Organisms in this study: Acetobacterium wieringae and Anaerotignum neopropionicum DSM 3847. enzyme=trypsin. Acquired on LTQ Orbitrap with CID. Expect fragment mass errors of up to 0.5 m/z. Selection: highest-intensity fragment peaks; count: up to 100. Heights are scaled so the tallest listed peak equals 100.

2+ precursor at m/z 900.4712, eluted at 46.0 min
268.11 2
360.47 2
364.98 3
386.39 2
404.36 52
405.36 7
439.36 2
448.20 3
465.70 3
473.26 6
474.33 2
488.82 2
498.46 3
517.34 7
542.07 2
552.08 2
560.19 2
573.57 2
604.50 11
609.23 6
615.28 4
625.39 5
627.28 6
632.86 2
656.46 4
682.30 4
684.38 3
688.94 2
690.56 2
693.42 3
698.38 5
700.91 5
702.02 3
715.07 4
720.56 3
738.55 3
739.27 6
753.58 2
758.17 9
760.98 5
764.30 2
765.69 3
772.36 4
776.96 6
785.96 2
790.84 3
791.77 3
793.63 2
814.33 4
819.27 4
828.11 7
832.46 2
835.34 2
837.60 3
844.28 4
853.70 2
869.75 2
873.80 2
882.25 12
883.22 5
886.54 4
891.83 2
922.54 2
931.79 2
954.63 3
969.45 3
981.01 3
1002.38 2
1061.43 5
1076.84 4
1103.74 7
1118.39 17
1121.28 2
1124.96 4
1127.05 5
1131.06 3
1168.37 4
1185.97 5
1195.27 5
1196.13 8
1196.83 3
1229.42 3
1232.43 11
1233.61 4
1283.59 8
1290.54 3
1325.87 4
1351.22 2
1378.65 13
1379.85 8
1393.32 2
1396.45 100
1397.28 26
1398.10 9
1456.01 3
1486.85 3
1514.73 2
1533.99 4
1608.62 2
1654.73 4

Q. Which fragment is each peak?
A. 404.36 y3+ +PC[Carbamidomethyl]K, 517.34 y4+ +I, 832.46 y7+ +LSD, 1061.43 y9+ +ND, 1118.39 y10+ +G, 758.17 y14++, 682.30 b7+, 739.27 b8+ +G, 1283.59 b13+, 1396.45 b14+ +I, 615.28 y5-NH3+, 268.11 b3-H2O+, 1378.65 b14-H2O+, 405.36 y3+ iso1, 1397.28 b14+ iso1

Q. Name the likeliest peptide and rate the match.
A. DGIIVAIGNDLSDIPC[Carbamidomethyl]K (probable)

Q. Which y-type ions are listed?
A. y3, y4, y7, y9, y10 and y14.

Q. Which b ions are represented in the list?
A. b7, b8, b13 and b14.

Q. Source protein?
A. D-hydantoinase (hyuA, A0A136WDC0, Anaerotignum neopropionicum), residues 25 to 41.

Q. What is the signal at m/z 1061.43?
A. m/z: 1061.43 | Ion: y9+ | Description: the last 9 residues (NDLSDIPCK), charge 1+